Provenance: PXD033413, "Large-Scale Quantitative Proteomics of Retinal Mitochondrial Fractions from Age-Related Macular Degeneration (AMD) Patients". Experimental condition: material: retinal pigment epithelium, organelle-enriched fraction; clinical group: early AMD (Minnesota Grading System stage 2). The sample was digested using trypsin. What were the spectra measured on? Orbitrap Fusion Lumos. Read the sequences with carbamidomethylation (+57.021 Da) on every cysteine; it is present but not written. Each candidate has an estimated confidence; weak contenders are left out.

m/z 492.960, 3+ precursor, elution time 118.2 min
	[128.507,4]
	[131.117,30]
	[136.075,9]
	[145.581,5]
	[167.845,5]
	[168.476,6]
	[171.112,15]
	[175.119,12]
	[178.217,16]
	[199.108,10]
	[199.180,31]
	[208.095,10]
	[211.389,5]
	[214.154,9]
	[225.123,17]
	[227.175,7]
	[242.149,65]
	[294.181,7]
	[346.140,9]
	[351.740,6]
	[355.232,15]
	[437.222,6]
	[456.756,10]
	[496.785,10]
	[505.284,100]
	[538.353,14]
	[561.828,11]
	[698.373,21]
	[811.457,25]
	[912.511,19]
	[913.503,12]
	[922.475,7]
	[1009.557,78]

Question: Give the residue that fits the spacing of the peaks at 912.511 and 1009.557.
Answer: Between the peaks lies a gap of 97.046, matching proline (P), for which the residue mass is 97.053.

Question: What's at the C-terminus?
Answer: Arginine (R)

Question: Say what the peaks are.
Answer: y1+ 175.119; y5+ 698.373; y6+ 811.457; y7+ 912.511; y7++ 456.756; y8+ 1009.557; y8++ 505.284; y9++ 561.828; b2+ 242.149; b3+ 355.232; b2-NH3+ 225.123; a2+ 214.154; PT-CO internal 171.112; PT internal 199.108; II-CO internal 199.180; II internal 227.175

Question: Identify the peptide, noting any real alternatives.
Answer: LQIIPTLCHLLR (0.99)

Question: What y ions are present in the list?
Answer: y1, y5, y6, y7, y8 and y9.

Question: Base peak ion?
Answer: m/z 505.284 is labelled y8++, which refers to the last 8 residues (PTLCHLLR), charge 2+.

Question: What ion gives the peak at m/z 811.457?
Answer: Identity of m/z 811.457: y6+ - the last 6 residues (LCHLLR), charge 1+.

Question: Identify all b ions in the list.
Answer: b2 and b3.